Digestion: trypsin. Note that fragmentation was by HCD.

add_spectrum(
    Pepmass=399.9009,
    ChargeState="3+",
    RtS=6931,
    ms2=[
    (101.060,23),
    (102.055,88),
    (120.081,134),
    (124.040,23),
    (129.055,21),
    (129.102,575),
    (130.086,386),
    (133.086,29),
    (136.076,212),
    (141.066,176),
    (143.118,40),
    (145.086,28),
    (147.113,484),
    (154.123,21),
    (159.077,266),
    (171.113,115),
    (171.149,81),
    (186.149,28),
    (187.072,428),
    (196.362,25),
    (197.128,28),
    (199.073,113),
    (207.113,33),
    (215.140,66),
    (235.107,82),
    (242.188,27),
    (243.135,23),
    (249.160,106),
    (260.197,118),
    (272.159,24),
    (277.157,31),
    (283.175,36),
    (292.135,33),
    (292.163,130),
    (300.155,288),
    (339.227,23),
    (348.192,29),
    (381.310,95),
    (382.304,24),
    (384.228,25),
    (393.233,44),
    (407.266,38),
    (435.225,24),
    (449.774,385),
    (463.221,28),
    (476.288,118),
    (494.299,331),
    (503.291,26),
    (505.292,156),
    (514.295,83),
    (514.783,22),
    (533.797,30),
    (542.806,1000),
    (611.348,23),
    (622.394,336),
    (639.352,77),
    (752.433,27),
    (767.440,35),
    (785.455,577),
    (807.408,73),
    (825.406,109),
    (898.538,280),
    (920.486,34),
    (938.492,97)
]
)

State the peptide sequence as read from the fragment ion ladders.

The precursor m/z of 399.9009 at charge 3+ translates to a neutral mass of 1196.681 Da.

y series, C-terminal residue first, counted from water plus a proton (19.018):
y1 147.113: +128.095 = K
y2 260.197: +113.084 = L/I
y3 407.266: +147.069 = F
y4 494.299: +87.033 = S
y5 622.394: +128.095 = K
y6 785.455: +163.061 = Y
y7 898.538: +113.083 = L/I
Remainder from the last y ion to MH+: 299.15 = possibly L/I + W

The b series goes from the N-terminus, and its starting value is a proton (1.007):
b2 171.113: +170.106 = possibly A + V, or G + L/I
b3 300.155: +129.042 = E
b? 938.492: +638.337 = unidentified residues
Beyond the last b ion, up to the whole peptide (MH+, less water): 241.19 = possibly K + L/I

The steps fix [170.106]ELYKSFLK, where a mass stands for residues that they leave open. Leu and Ile weigh the same, so both are written L.

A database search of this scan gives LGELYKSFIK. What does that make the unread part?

LG accounts for the 170.106 gap (calc. 170.106).
The whole peptide comes to 1196.681 Da, against 1196.681 measured.

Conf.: 99%
Matched peaks: 102.055 (imm E) | 120.081 (imm F) | 129.102 (y1-H2O) | 130.086 (y1-NH3) | 136.076 (imm Y) | 143.118 (a2) | 147.113 (y1) | 159.077 (int(GE-CO)) | 171.113 (b2) | 187.072 (int(GE)) | 207.113 (int(SF-CO)) | 215.140 (int(EL-CO)) | 235.107 (int(SF)) | 242.188 (y2-H2O) | 243.135 (int(EL)) | 249.160 (int(LY-CO)) | 260.197 (y2) | 272.159 (a3) | 277.157 (int(LY)) | 300.155 (b3) | 348.192 (int(SFI)) | 384.228 (y6-H2O++) | 393.233 (y6++) | 407.266 (y3) | 449.774 (y7++) | 463.221 (int(GELY)) | 476.288 (y4-H2O) | 494.299 (y4) | 505.292 (y8-H2O++) | 514.295 (y8++) | 533.797 (y9-H2O++) | 542.806 (y9++) | 622.394 (y5) | 767.440 (y6-H2O) | 785.455 (y6) | 898.538 (y7) | 920.486 (b8-H2O) | 938.492 (b8)